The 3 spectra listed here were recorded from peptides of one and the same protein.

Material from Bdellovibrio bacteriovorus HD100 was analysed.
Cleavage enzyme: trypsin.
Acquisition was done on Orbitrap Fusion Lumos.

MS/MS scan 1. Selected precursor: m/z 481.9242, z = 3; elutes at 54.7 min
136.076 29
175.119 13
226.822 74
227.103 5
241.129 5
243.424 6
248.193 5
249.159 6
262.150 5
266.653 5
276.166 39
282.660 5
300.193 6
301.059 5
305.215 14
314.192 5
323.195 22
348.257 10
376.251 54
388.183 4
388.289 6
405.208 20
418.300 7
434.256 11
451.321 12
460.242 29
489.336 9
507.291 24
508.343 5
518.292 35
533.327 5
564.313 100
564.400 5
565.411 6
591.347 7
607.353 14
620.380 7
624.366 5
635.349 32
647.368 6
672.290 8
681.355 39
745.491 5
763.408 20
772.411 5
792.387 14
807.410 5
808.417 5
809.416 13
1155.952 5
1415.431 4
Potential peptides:
#1 (tmtpro)-AMGAQYLETR [99%]
Identified fragments: {"136.08": "Imm-Y", "175.12": "y1", "276.17": "y2", "305.22": "whole tag", "348.26": "a1", "376.25": "b1", "388.18": "y3-NH3", "405.21": "y3", "507.29": "b2", "518.29": "y4", "564.31": "b3", "607.35": "a4", "635.35": "b4", "681.36": "y5", "763.41": "b5", "792.39": "y6-NH3", "809.42": "y6"}

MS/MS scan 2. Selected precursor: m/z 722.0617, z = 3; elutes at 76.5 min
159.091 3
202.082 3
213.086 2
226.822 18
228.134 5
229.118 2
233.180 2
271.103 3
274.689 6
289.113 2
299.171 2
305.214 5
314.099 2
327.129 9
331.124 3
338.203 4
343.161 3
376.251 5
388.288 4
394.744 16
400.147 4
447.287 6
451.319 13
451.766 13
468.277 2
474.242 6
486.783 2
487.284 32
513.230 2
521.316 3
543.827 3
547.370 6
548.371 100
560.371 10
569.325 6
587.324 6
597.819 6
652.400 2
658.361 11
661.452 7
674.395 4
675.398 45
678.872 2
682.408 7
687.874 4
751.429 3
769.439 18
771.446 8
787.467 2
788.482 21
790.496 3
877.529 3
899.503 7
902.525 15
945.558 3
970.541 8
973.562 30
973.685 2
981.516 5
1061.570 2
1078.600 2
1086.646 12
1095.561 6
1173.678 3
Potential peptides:
#1 (tmtpro)-YTISPDNVAQLAIGNQR [99%]
Identified fragments: {"305.21": "whole tag", "468.28": "b1", "474.24": "y4", "569.33": "b2", "587.32": "y5", "658.36": "y6", "682.41": "b3", "751.43": "b4-H2O", "769.44": "b4", "771.45": "y7", "899.50": "y8", "970.54": "y9", "981.52": "b6", "1095.56": "b7"}
Probably mixed in: (tmtpro)-AALDINAISNSEIPK(tmtpro)/3 at m/z 722.09, with b2 447.29, y1 451.32, y2 548.37, b3 560.37, y3 661.45, b4 675.40, b5 788.48, y4 790.50, y5 877.53, b6 902.53, b7 973.56, y7 1078.60, b8 1086.65, b9 1173.68

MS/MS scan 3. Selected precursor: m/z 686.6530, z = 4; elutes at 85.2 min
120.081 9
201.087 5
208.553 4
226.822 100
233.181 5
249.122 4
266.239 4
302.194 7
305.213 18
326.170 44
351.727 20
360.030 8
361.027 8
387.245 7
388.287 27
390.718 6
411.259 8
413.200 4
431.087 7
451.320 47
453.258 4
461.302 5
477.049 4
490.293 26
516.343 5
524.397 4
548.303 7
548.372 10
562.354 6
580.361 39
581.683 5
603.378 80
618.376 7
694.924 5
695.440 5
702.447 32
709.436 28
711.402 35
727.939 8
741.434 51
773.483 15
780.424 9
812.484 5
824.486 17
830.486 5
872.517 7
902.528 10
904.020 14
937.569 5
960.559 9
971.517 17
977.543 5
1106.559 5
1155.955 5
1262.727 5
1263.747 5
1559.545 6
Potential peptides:
#1 (tmtpro)-ANLVAEM(ox)K(tmtpro)PLDILMEK(tmtpro) [99%]
Identified fragments: {"201.09": "internal AE", "305.21": "whole tag", "326.17": "internal PLD", "451.32": "y1", "490.29": "b2", "562.35": "y2-H2O", "580.36": "y2", "603.38": "b3", "702.45": "b4", "711.40": "y3", "741.43": "b8++", "773.48": "b5", "780.42": "internal AEM(ox)K(tmtpro)", "824.49": "y4", "902.53": "b6", "904.02": "b11++", "937.57": "y5", "960.56": "b12++", "977.54": "y11-NH3++", "1262.73": "y8"}

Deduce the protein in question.
Poxvirus G6 (Bd3605, Q6MHE4).

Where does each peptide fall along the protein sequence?
AMGAQYLETR (83-92), ANLVAEMKPLDILMEK (316-331), YTISPDNVAQLAIGNQR (469-485).

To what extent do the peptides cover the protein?
Out of 527 residues, 43; that is 8%.